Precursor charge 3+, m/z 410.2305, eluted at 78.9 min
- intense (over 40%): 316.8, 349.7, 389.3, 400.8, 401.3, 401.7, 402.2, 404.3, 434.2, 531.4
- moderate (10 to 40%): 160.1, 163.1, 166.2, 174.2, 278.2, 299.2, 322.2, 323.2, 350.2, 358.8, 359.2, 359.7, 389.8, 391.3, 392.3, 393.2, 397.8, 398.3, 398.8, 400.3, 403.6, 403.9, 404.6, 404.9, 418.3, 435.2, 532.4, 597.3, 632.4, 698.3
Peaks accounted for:
ion	m/z
y4	434.2
y5	597.3
y5^2	299.2
y6	698.3
y6^2	349.7
b1	418.3
b2	531.4
b3	632.4
b4^2	398.3
y3-H2O	359.2
b4-H2O^2	389.3
precursor-H2O^3	404.3
y4+i	435.2
b2+i	532.4
Call: (+304.21)-LITYGSDR
Match confidence: 95%
PTMs: an iTRAQ 8-plex tag on the N-terminus
Molecular formula: C47[13C]7H89N14[15N]O17
Theoretical neutral mass: 1227.6766 Da
Precursor mass error: -5.6 ppm
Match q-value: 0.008
Source protein: Propionyl-CoA carboxylase alpha chain, mitochondrial (PCCA, P05165)
Location: 452-459
Protein's organism: Homo sapiens
Measured neutral mass: 1227.670 Da
Order not fixed by the main ion series: G5-R8

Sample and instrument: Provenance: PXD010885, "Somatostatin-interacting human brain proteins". The biological material was derived from Homo sapiens. Experimental condition: material: brain frontal lobe extract; clinical group: non-dementia postmortem; extract: streptavidin affinity capture eluate with biotinylated somatostatin peptide baits; mixed baits: SST28, SST14, SST14Δ7–10 control. Protease used: trypsin. Mass spectrometer Orbitrap Fusion ETD, fragmentation CID. The fragment scans are low resolution (about ±0.5 m/z).